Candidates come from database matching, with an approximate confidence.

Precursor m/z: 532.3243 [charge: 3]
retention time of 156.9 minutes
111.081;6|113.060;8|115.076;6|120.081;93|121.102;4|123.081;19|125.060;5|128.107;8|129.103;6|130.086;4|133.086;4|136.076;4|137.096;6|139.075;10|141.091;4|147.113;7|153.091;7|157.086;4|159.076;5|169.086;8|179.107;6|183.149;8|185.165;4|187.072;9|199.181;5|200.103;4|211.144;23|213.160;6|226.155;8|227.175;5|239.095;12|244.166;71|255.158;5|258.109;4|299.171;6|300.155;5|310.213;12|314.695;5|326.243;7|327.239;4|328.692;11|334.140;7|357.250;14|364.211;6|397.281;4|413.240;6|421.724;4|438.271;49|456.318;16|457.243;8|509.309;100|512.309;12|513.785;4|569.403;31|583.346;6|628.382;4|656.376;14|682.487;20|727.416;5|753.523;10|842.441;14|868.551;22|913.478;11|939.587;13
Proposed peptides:
- [+26.0157]-LAVQAFADALLVIPK (90%)
Modifications: an acetaldehyde adduct on the N-terminus
Calculated monoisotopic mass: 1593.9494 Da
Precursor mass error: +1.0 ppm
Matched intensity: 77%
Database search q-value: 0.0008
From protein: Chaperonin containing TCP1 subunit 6 (CCT6, Q9VXQ5)
Location: 437-451
Peak annotations: imm F (120.08), y1-H2O (129.10), y1-NH3 (130.09), y1 (147.11), internal AD-CO (159.08), a2 (183.15), internal LV-CO (185.17), internal AD (187.07), internal LL-CO (199.18), internal QA (200.10), b2 (211.14), internal LV (213.16), y2-H2O (226.16), internal LL (227.18), y2 (244.17), internal ADA (258.11), internal AVQ (299.17), internal DAL (300.16), b3 (310.21), internal LLV (326.24), internal FAD (334.14), y3 (357.25), internal ALLV (397.28), internal DALL (413.24), b4 (438.27), y4 (456.32), b5 (509.31), y5 (569.40), a6 (628.38), b6 (656.38), y6 (682.49), b7 (727.42), y7 (753.52), b8 (842.44), y8 (868.55), b9 (913.48), y9 (939.59)

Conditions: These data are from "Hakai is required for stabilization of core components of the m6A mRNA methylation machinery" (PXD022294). The origin of the sample is Drosophila melanogaster. Conditions of this sample: strain: S2R+; material: cells; silac mix: Hakai knockdown (heavy) vs lacZ control knockdown (light), forward. Cleavage enzyme: trypsin. Instrument used: Q Exactive Plus. Fragmentation used: HCD.